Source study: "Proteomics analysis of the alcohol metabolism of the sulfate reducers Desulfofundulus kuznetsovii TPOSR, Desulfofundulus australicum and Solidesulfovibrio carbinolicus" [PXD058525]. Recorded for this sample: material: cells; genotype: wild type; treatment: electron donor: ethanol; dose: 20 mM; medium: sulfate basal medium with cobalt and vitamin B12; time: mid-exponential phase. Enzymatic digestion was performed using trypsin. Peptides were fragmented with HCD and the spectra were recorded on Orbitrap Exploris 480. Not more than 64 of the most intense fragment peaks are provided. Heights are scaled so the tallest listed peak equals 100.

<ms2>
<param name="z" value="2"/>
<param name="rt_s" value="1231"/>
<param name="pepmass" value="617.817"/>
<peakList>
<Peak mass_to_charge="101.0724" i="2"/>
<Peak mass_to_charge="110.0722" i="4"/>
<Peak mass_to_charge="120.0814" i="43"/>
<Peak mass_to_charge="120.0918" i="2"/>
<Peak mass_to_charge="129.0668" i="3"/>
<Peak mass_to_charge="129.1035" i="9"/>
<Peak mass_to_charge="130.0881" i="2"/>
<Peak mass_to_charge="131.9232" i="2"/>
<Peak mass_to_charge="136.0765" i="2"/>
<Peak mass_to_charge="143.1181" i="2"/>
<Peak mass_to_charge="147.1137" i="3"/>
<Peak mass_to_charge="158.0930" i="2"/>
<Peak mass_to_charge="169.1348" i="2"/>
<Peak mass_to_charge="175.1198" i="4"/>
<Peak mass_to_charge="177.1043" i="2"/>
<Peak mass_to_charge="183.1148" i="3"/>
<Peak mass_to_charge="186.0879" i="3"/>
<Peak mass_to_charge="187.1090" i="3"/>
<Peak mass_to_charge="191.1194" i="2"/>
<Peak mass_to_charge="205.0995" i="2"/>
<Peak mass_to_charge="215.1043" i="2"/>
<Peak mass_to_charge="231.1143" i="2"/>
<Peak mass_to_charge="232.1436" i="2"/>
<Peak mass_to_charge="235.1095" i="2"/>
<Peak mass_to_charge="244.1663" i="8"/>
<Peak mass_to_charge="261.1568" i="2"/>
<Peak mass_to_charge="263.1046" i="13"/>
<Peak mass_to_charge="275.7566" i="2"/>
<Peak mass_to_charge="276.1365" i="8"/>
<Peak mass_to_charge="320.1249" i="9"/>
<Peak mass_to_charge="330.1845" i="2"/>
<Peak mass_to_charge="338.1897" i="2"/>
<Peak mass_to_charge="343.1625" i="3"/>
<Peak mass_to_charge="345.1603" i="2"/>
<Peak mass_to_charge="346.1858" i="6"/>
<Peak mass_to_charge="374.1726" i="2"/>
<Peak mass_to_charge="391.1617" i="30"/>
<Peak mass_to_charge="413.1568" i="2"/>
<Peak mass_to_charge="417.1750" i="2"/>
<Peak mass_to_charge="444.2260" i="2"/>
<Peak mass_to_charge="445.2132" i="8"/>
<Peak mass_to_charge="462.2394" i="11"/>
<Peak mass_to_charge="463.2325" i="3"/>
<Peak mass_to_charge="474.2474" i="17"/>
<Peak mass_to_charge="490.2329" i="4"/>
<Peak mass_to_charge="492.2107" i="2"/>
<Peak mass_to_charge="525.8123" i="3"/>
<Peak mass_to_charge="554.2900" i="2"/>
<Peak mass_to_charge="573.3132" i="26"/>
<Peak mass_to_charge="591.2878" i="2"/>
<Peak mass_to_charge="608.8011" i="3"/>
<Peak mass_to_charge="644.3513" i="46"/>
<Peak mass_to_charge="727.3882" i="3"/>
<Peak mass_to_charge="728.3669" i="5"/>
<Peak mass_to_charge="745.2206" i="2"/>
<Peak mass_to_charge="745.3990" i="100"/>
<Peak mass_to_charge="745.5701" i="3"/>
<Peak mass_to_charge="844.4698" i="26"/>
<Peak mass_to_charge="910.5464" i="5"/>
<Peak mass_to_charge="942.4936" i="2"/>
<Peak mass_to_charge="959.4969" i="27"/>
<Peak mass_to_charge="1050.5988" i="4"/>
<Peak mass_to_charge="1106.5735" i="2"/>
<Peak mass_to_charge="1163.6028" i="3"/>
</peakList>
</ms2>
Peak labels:
175.1198	y1 +R
232.1436	y2 +G
346.1858	y3 +N
474.2474	y4 +Q
573.3132	y5 +V
644.3513	y6 +A
745.3990	y7 +T
844.4698	y8 +V
959.4969	y9 +D
1106.5735	y10 +F
1163.6028	y11 +G
129.0668	b2 +AG
276.1365	b3 +F
391.1617	b4 +D
490.2329	b5 +V
591.2878	b6 +T
158.0930	y1-NH3
727.3882	y7-H2O
728.3669	y7-NH3
101.0724	a2
462.2394	a5
177.1043	int. GF-CO
187.1090	int. DV-CO
205.0995	int. GF
215.1043	int. DV
235.1095	int. FD-CO
263.1046	int. FD
320.1249	int. GFD
120.0814	immonium F
Peptide: AGFDVTAVQNGR, probability 0.99
Modifications: none
Formula: C52H83N17O18
Calculated monoisotopic mass: 1233.6102 Da
Intensity explained: 80%
Bonds covered: 11 of 11
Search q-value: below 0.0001
Protein: Chemotaxis protein CheV (C3Y92_12325, A0A4P6HLS9)
Residues: 212-223
Residues whose order the peaks leave open: none